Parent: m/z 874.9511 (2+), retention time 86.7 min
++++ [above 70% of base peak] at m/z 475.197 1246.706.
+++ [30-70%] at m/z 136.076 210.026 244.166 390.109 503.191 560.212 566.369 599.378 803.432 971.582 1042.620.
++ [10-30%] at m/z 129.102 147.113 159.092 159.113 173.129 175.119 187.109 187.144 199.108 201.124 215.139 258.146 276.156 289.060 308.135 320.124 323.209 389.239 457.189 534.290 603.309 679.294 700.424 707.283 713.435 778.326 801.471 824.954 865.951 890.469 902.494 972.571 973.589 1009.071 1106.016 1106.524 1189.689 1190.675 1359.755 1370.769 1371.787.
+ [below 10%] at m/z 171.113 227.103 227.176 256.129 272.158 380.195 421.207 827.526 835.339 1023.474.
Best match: HC(triox)TIGFAGLTTPLLEK
Conf.: highly likely
Modifications: trioxidation on C2; Error: +3.5 ppm; Share of listed intensity explained: 47%; Measured neutral mass: 1747.888 Da; Residues whose order the peaks leave open: H1-C2, P12-L13
Marked peaks: {"129.10": "y1-H2O", "147.11": "y1", "258.15": "y2-H2O", "276.16": "y2", "289.06": "b2", "389.24": "y3", "390.11": "b3", "475.20": "a4", "503.19": "b4", "560.21": "b5", "599.38": "y5", "700.42": "y6", "707.28": "b6", "778.33": "b7", "801.47": "y7", "835.34": "b8", "865.95": "prec-H2O^2", "971.58": "y9", "1042.62": "y10", "1189.69": "y11", "1246.71": "y12"}

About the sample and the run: Species listed for the study: Caenorhabditis briggsae and Pristionchus pacificus. Recorded for this sample: material: whole animals (gravid adults); genotype: wild type; treatment: IgG control (rabbit IgG); time: adult; extract: immunoprecipitation. Digestion protease: trypsin. Precursors were fragmented using HCD; instrument: Q Exactive Plus.